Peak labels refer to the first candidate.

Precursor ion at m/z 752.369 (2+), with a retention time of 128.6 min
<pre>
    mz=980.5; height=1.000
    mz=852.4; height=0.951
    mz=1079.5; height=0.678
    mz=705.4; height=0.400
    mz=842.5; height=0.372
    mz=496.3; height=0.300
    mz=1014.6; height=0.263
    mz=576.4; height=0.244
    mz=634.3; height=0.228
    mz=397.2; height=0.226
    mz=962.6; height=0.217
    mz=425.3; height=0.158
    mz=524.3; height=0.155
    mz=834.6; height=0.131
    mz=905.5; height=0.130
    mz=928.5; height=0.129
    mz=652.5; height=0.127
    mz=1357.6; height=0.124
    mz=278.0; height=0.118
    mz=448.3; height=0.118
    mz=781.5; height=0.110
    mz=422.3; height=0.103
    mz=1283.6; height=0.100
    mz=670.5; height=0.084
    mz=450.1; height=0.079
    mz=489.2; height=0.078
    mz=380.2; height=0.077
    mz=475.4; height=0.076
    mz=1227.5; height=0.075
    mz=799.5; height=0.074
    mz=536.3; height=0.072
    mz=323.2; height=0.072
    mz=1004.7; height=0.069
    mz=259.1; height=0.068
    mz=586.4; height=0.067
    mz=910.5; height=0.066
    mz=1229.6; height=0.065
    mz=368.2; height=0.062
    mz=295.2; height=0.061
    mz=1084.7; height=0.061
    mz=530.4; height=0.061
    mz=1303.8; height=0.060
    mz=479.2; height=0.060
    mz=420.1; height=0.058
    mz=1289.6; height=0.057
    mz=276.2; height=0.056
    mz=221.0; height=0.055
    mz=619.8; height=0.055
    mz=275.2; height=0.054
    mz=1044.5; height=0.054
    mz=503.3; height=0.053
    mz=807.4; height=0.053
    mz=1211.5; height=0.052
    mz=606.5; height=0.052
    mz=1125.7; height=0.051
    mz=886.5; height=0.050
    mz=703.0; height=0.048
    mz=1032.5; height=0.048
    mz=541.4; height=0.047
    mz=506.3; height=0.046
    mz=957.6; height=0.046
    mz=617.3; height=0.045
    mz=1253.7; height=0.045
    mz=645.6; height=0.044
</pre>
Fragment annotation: y3 275.2; y5 475.4; y6 576.4; y7 705.4; y8 852.4; y9 980.5; y10 1079.5; y12 1283.6; b2 221.0; b3 278.0; b4 425.3; b5 524.3; b6 652.5; b7 799.5; b8 928.5; b11 1229.6; b13 1357.6; y9-H2O 962.6; b5-H2O 506.3; b6-H2O 634.3; b7-H2O 781.5; b8-H2O 910.5; b11-H2O 1211.5; a4 397.2; a5 496.3
Likeliest peptide: GYGFVQFETAEGAK
ID confidence: 0.99
Calculated monoisotopic mass: 1502.7042 Da
Share of listed intensity explained: 65%
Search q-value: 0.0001
Measured neutral mass: 1502.723 Da

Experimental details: Sample from Leishmania donovani. Mid-log promastigotes lysed in SDS/urea buffer; S-Trap trypsin digestion or short-run SDS-PAGE in-gel digestion with trypsin or chymotrypsin; C18 desalting; nanoLC (180 min gradient, C18) on LTQ-Orbitrap Velos Pro, top-20 DDA with dynamic exclusion. The proteins had been digested by trypsin. Analysis was carried out on LTQ Orbitrap Velos. Low-resolution MS/MS; allow 0.5 m/z on fragment masses.